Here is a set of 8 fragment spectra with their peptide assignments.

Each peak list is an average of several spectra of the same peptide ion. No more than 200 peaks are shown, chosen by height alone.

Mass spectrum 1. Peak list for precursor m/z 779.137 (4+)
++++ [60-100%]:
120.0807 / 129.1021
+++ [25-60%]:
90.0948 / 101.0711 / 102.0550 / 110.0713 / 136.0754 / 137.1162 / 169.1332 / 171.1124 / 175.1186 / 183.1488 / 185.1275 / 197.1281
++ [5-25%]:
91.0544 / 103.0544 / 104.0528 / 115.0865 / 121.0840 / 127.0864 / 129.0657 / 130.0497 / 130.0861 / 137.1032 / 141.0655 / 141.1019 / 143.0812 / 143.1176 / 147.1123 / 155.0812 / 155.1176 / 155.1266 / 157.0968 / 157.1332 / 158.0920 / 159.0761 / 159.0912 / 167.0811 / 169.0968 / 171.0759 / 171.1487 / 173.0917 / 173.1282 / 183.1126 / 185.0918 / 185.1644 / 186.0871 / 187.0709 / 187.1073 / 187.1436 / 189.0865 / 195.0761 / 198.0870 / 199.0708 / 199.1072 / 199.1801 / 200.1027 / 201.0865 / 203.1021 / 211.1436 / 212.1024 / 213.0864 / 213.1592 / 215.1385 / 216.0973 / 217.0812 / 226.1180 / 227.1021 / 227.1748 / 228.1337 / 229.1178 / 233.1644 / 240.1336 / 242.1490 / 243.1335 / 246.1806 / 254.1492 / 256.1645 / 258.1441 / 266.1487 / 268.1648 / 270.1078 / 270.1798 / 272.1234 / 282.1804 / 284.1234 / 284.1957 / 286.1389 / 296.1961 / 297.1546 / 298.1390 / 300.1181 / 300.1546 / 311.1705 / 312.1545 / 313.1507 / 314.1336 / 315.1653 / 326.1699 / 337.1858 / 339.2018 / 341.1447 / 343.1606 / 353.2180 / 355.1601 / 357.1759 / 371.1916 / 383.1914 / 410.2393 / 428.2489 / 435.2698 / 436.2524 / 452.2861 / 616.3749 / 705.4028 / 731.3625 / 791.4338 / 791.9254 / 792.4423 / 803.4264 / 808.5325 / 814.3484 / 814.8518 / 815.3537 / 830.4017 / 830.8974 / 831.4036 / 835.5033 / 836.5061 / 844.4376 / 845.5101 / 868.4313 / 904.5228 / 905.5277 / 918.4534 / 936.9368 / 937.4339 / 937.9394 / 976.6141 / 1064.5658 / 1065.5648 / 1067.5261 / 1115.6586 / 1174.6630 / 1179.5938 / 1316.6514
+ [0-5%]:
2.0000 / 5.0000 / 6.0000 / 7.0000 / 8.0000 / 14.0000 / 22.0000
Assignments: 102.0550 = imm E, 110.0713 = imm H, 129.1021 = y1-H2O, 130.0861 = y1-NH3, 136.0754 = imm Y, 147.1123 = y1, 157.1332 = a2, 185.1275 = b2, 246.1806 = y2, 300.1546 = b3, 357.1759 = b4, 936.9368 = y17(2+), 937.4339 = y17(2+) M+1, 937.9394 = y17(2+) M+2, 1064.5658 = y9, 1065.5648 = y9 M+1, 1179.5938 = y10, 1316.6514 = y11
Peptide call: IADGVTETEVLLPDGASEHDYSLRPSDVK
Confidence: fairly high, 90%
PTMs: none
Share of listed intensity explained: 19%

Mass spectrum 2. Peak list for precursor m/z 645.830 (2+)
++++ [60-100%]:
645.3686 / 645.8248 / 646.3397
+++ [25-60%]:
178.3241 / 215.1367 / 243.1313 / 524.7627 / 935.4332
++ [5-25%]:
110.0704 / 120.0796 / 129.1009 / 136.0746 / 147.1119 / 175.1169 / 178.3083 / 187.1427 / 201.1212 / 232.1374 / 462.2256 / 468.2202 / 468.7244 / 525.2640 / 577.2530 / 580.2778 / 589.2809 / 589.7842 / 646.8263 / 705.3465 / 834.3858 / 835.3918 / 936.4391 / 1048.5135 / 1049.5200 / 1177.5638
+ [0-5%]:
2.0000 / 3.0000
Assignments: 175.1169 = y1, 215.1367 = a2, 232.1374 = y2, 243.1313 = b2, 462.2256 = y4, 468.2202 = y8(2+), 468.7244 = y8(2+) M+1, 524.7627 = y9(2+), 525.2640 = y9(2+) M+1, 577.2530 = y5, 580.2778 = y10-H2O(2+), 589.2809 = y10(2+), 589.7842 = y10(2+) M+1, 645.8248 = parent(2+), 705.3465 = y6, 834.3858 = y7, 835.3918 = y7 M+1, 935.4332 = y8, 936.4391 = y8 M+1, 1048.5135 = y9, 1049.5200 = y9 M+1, 1177.5638 = y10
Peptide call: IEITEKDTEGR
Confidence: high, 99%
PTMs: none
Share of listed intensity explained: 59%

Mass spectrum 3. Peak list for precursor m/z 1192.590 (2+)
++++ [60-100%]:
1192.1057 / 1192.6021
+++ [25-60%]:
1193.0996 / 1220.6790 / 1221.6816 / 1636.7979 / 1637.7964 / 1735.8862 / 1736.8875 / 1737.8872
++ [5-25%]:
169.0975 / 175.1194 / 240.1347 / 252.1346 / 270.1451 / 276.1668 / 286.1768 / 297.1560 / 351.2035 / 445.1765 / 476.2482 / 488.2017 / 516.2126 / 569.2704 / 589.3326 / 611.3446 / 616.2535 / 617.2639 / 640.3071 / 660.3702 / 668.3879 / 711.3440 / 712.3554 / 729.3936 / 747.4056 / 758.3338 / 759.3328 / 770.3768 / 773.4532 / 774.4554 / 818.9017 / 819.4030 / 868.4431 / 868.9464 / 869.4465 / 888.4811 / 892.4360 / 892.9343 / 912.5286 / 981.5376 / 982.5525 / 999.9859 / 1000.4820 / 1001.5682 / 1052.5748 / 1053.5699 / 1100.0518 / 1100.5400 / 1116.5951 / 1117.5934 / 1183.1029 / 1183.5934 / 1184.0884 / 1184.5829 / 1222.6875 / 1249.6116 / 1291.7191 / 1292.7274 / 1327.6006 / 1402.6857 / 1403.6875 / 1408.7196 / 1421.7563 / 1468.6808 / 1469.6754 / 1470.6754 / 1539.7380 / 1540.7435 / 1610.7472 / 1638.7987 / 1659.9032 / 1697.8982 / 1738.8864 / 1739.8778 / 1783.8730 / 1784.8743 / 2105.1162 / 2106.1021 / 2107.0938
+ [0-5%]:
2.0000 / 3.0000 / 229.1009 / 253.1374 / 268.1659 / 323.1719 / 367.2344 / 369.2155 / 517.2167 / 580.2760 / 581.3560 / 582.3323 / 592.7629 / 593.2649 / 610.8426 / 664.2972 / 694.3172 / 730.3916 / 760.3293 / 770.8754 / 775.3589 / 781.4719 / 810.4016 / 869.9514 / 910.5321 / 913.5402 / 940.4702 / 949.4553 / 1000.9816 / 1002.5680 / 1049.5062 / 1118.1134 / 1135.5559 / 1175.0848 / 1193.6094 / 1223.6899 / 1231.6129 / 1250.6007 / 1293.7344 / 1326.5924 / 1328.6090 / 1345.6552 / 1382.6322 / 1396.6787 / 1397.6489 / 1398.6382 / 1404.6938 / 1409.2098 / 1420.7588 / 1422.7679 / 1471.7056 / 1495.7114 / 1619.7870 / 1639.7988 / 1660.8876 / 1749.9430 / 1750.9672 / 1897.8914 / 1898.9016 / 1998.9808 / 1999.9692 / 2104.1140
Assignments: 175.1194 = y1, 268.1659 = b3-H2O, 276.1668 = y2, 286.1768 = b3, 367.2344 = b4-H2O, 476.2482 = y4, 589.3326 = y5, 660.3702 = y6, 770.3768 = y14(2+), 770.8754 = y14(2+) M+1, 773.4532 = y7, 774.4554 = y7 M+1, 818.9017 = y15(2+), 819.4030 = y15(2+) M+1, 888.4811 = y8, 892.4360 = y16(2+), 892.9343 = y16(2+) M+1, 1001.5682 = y9, 1002.5680 = y9 M+1, 1100.5400 = y20(2+), 1116.5951 = y10, 1117.5934 = y10 M+1, 1135.5559 = b11-H2O, 1183.5934 = parent-H2O(2+), 1184.0884 = parent-H2O(2+) M+1, 1184.5829 = parent-H2O(2+) M+2, 1192.6021 = parent(2+), 1193.0996 = parent(2+) M+1, 1193.6094 = parent(2+) M+2, 1231.6129 = y11, 1345.6552 = y12, 1402.6857 = y13, 1403.6875 = y13 M+1, 1404.6938 = y13 M+2, 1539.7380 = y14, 1540.7435 = y14 M+1, 1636.7979 = y15, 1637.7964 = y15 M+1, 1638.7987 = y15 M+2, 1639.7988 = y15 M+3, 1783.8730 = y16, 1784.8743 = y16 M+1
Peptide call: IATVTN(+0.98)FPHGNDDIDIALAETR
Confidence: high, 99%
PTMs: deamidation on N6
Share of listed intensity explained: 40%

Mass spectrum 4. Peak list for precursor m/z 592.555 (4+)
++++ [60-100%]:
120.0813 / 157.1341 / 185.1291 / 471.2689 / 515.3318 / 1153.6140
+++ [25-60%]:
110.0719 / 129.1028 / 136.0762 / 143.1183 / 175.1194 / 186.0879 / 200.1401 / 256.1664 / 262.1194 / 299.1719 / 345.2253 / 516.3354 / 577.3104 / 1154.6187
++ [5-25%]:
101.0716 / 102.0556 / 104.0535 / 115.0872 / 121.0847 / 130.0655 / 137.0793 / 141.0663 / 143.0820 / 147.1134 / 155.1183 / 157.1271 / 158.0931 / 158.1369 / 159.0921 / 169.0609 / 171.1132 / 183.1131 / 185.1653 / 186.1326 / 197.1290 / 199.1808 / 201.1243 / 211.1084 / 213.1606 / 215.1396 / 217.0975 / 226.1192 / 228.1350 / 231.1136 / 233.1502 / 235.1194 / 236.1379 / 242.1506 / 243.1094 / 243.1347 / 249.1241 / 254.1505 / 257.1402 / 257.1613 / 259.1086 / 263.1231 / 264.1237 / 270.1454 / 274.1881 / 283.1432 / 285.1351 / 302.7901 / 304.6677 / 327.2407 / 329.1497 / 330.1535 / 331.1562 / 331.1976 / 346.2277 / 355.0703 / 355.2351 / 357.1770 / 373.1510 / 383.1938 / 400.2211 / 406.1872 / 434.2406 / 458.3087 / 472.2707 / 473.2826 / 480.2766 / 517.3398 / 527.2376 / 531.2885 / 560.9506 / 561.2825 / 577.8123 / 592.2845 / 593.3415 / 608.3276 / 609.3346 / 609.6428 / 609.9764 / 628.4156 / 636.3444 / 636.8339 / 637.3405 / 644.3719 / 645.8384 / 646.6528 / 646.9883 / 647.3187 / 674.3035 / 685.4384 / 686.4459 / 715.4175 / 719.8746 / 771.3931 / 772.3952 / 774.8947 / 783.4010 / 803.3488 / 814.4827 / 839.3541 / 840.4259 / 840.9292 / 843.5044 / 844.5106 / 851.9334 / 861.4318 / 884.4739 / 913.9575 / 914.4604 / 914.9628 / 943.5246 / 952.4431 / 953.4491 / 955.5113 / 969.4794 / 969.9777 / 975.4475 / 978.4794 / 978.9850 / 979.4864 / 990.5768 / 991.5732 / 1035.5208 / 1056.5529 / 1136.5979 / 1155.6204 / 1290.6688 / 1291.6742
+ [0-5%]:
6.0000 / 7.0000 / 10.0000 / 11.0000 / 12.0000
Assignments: 101.0716 = imm Q, 102.0556 = imm E, 110.0719 = imm H, 120.0813 = imm F, 121.0847 = imm F M+1, 136.0762 = imm Y, 137.0793 = imm Y M+1, 157.1341 = a2, 158.0931 = y1-NH3, 158.1369 = a2 M+1, 175.1194 = y1, 185.1291 = b2, 186.0879 = internal-AN, 186.1326 = b2 M+1, 200.1401 = internal-NL-CO, 215.1396 = internal-LE-CO, 226.1192 = internal-PQ, 228.1350 = internal-NL, 235.1194 = internal-HP, 236.1379 = y4(2+), 243.1094 = internal-NQ, 243.1347 = internal-LE, 257.1402 = internal-FH-CO, 262.1194 = internal-FN, 270.1454 = internal-PTA, 285.1351 = internal-FH, 299.1719 = b3, 304.6677 = y5(2+), 357.1770 = internal-NLE, 471.2689 = y4, 472.2707 = y4 M+1, 473.2826 = y4 M+2, 527.2376 = internal-NQFH, 577.3104 = y10(2+), 577.8123 = y10(2+) M+1, 608.3276 = y5, 609.3346 = y5 M+1, 609.6428 = y15(3+), 609.9764 = y15(3+) M+1, 636.8339 = y11-H2O(2+), 637.3405 = y11-H2O(2+) M+1, 645.8384 = y11(2+), 771.3931 = y6, 772.3952 = y6 M+1, 774.8947 = y13-NH3(2+), 783.4010 = y13(2+), 840.4259 = y14(2+), 840.9292 = y14(2+) M+1, 884.4739 = y7, 913.9575 = y15(2+), 914.4604 = y15(2+) M+1, 914.9628 = y15(2+) M+2, 955.5113 = y8, 969.4794 = y16-H2O(2+), 969.9777 = y16-H2O(2+) M+1, 978.4794 = y16(2+), 978.9850 = y16(2+) M+1, 979.4864 = y16(2+) M+2, 1056.5529 = y9, 1153.6140 = y10, 1154.6187 = y10 M+1, 1155.6204 = y10 M+2, 1290.6688 = y11, 1291.6742 = y11 M+1
Peptide call: IANLEFNQFHPTALYHPQAR
Confidence: high, 99%
PTMs: none
Share of listed intensity explained: 57%

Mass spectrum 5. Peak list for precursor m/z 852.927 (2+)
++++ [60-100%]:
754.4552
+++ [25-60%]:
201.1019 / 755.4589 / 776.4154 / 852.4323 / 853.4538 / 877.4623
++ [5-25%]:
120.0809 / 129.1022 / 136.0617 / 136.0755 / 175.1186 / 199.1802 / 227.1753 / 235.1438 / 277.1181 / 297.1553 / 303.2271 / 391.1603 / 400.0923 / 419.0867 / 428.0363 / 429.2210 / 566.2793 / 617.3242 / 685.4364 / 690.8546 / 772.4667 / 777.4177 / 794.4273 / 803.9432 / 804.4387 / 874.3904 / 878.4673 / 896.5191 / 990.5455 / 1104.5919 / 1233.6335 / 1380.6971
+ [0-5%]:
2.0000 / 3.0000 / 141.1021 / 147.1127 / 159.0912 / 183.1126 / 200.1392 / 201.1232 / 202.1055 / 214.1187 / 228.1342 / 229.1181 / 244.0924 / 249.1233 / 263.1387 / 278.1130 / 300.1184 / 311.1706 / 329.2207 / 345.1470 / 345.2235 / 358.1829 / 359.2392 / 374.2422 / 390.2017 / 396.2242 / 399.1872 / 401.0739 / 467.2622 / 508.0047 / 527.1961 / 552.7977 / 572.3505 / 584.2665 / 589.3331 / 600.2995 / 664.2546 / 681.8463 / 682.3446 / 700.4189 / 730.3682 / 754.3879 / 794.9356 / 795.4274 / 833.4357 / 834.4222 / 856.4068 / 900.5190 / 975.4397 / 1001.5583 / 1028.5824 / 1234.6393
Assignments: 120.0809 = imm F, 175.1186 = y1, 199.1802 = a2, 200.1392 = internal-NL-CO, 227.1753 = b2, 228.1342 = internal-NL, 244.0924 = internal-EN, 249.1233 = internal-FE-CO, 277.1181 = internal-FE, 358.1829 = y3-H3PO4, 374.2422 = b3, 390.2017 = internal-LFE, 391.1603 = internal-FEN, 429.2210 = y4-H3PO4, 527.1961 = y4, 552.7977 = y10-H3PO4(2+), 566.2793 = y5-H3PO4, 589.3331 = a5, 600.2995 = b5-NH3, 617.3242 = b5, 664.2546 = y5, 690.8546 = y12-H3PO4(2+), 776.4154 = y7-H3PO4, 777.4177 = y7-H3PO4 M+1, 803.9432 = parent-H3PO4(2+), 804.4387 = parent-H3PO4(2+) M+1, 874.3904 = y7, 877.4623 = y8-H3PO4, 878.4673 = y8-H3PO4 M+1, 975.4397 = y8, 990.5455 = y9-H3PO4, 1104.5919 = y10-H3PO4, 1233.6335 = y11-H3PO4, 1234.6393 = y11-H3PO4 M+1, 1380.6971 = y12-H3PO4
Peptide call: ILFENLTPLHANS(+79.97)R
Confidence: high, 99%
PTMs: phosphorylation on S13
Share of listed intensity explained: 41%

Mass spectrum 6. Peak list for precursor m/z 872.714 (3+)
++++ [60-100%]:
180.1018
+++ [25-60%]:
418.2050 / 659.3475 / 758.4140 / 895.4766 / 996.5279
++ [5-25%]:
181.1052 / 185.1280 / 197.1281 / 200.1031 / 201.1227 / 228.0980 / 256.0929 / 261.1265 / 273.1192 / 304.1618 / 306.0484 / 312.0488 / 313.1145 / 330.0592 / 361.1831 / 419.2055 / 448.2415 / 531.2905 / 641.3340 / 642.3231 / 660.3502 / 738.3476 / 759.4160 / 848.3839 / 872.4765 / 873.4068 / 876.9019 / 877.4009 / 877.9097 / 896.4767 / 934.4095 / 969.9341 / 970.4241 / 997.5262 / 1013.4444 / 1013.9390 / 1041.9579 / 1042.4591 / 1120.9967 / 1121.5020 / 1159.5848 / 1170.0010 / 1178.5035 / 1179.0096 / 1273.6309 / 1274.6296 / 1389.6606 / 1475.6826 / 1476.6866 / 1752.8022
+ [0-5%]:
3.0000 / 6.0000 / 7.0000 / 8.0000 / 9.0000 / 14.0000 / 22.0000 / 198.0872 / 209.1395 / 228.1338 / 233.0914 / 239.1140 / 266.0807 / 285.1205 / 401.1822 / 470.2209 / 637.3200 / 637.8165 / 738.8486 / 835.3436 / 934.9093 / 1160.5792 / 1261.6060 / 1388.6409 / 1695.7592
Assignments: 197.1281 = b2-CH4SO, 228.1338 = internal-VQ, 239.1140 = internal-TH, 261.1265 = b2, 273.1192 = y2-NH3, 361.1831 = y3, 401.1822 = y4-NH3, 418.2050 = y4, 419.2055 = y4 M+1, 448.2415 = y8(2+), 470.2209 = b5-CH4SO, 531.2905 = y5, 637.3200 = y11(2+), 637.8165 = y11(2+) M+1, 641.3340 = y6-H2O, 642.3231 = y6-NH3, 659.3475 = y6, 660.3502 = y6 M+1, 738.3476 = y13(2+), 738.8486 = y13(2+) M+1, 758.4140 = y7, 759.4160 = y7 M+1, 848.3839 = y15(2+), 876.9019 = y16(2+), 877.4009 = y16(2+) M+1, 877.9097 = y16(2+) M+2, 895.4766 = y8, 896.4767 = y8 M+1, 934.4095 = y17(2+), 934.9093 = y17(2+) M+1, 969.9341 = y18(2+), 970.4241 = y18(2+) M+1, 996.5279 = y9, 997.5262 = y9 M+1, 1013.4444 = y19(2+), 1013.9390 = y19(2+) M+1, 1041.9579 = y20(2+), 1042.4591 = y20(2+) M+1, 1120.9967 = y22(2+), 1121.5020 = y22(2+) M+1, 1159.5848 = y10, 1160.5792 = y10 M+1, 1170.0010 = y23-NH3(2+), 1178.5035 = y23(2+), 1179.0096 = y23(2+) M+1, 1273.6309 = y11, 1274.6296 = y11 M+1, 1388.6409 = y12, 1389.6606 = y12 M+1, 1475.6826 = y13, 1476.6866 = y13 M+1, 1695.7592 = y15, 1752.8022 = y16
Peptide call: IM(+15.99)N(+0.98)GTGSADGGYSDNYTHVQIGADR
Confidence: high, 99%
PTMs: oxidation on M2 and deamidation on N3
Share of listed intensity explained: 68%

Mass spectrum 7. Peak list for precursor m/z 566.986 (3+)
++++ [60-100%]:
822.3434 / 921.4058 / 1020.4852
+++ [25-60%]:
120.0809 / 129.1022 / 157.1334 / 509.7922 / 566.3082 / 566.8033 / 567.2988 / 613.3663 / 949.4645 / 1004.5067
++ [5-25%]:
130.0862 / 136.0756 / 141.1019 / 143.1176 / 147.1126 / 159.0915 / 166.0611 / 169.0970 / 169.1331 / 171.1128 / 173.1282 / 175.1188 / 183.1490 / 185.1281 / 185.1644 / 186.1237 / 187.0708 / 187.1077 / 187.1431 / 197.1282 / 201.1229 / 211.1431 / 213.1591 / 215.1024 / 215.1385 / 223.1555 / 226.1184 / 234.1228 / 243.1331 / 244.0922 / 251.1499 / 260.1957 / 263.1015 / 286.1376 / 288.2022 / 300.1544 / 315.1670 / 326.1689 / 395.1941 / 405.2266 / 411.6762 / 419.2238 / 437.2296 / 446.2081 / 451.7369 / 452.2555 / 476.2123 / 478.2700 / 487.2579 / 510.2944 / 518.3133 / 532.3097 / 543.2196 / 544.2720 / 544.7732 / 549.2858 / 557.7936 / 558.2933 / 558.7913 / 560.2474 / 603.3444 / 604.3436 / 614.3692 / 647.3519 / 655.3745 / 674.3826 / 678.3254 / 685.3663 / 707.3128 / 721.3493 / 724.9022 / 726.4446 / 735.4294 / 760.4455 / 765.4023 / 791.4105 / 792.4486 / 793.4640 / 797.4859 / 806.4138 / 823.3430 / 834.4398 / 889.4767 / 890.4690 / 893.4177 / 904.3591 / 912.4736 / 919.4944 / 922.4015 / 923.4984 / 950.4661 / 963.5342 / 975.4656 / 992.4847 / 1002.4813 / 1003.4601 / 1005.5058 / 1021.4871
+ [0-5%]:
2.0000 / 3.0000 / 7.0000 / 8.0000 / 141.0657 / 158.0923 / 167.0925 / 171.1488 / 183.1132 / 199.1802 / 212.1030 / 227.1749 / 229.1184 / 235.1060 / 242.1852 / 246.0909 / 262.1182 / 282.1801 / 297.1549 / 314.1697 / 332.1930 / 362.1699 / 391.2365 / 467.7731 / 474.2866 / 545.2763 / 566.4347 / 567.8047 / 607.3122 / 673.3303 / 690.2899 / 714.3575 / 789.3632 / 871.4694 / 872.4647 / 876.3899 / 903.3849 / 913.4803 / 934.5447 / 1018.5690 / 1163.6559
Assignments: 158.0923 = y1-NH3, 159.0915 = imm W, 175.1188 = y1, 223.1555 = a2, 251.1499 = b2, 288.2022 = y2, 437.2296 = b3, 451.7369 = b8(2+), 467.7731 = y8(2+), 487.2579 = b9(2+), 613.3663 = y5, 614.3692 = y5 M+1, 724.9022 = y13(2+), 726.4446 = y6, 765.4023 = b7, 797.4859 = y7, 934.5447 = y8, 1163.6559 = y11
Peptide call: IHWVSAAHALPVEIR
Confidence: fairly high, 90%
PTMs: none
Share of listed intensity explained: 10%

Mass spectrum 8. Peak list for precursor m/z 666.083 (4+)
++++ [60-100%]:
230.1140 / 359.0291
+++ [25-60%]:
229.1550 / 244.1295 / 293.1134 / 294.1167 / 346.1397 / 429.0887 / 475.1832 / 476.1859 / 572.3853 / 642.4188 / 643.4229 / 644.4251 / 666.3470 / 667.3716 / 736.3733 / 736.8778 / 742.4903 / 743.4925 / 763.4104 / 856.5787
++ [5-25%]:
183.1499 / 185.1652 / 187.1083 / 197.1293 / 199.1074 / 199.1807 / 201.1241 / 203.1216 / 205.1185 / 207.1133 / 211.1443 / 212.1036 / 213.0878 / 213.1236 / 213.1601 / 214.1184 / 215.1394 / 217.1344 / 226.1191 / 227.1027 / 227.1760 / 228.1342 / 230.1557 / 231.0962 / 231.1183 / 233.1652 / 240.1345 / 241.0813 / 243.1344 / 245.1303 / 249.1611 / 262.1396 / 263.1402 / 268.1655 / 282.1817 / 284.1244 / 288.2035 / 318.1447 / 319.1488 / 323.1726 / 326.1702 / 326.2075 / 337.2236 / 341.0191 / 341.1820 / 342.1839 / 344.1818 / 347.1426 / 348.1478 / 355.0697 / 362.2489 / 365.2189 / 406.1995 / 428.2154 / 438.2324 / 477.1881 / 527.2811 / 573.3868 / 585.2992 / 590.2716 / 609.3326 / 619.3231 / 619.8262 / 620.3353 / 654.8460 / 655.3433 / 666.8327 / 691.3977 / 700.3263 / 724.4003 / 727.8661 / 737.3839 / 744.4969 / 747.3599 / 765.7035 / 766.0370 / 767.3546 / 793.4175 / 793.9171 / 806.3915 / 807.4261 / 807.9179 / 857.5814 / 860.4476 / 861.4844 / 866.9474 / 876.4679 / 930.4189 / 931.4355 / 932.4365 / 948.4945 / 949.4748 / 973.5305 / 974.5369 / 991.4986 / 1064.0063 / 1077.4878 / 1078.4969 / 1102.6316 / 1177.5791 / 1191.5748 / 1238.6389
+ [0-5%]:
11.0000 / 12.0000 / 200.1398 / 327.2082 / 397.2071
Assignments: 226.1191 = b2-H2O, 227.1027 = b2-NH3, 244.1295 = b2, 262.1396 = y2, 323.1726 = b3-H2O, 341.1820 = b3, 438.2324 = b4, 585.2992 = b5, 619.3231 = y10(2+), 619.8262 = y10(2+) M+1, 620.3353 = y10(2+) M+2, 654.8460 = y11(2+), 655.3433 = y11(2+) M+1, 700.3263 = b6, 727.8661 = y12-NH3(2+), 736.3733 = y12(2+), 736.8778 = y12(2+) M+1, 737.3839 = y12(2+) M+2, 747.3599 = y6, 860.4476 = y7, 930.4189 = b8, 931.4355 = b8 M+1, 932.4365 = b8 M+2, 949.4748 = b16-NH3(2+), 973.5305 = y8, 974.5369 = y8 M+1, 1077.4878 = b9, 1078.4969 = b9 M+1, 1191.5748 = b20-H2O(2+)
Peptide call: KDPPFDTEFIYATYILERAEDK
Confidence: high, 99%
PTMs: none
Share of listed intensity explained: 19%

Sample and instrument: The sample was taken from Escherichia coli. Which fragmentation method? HCD.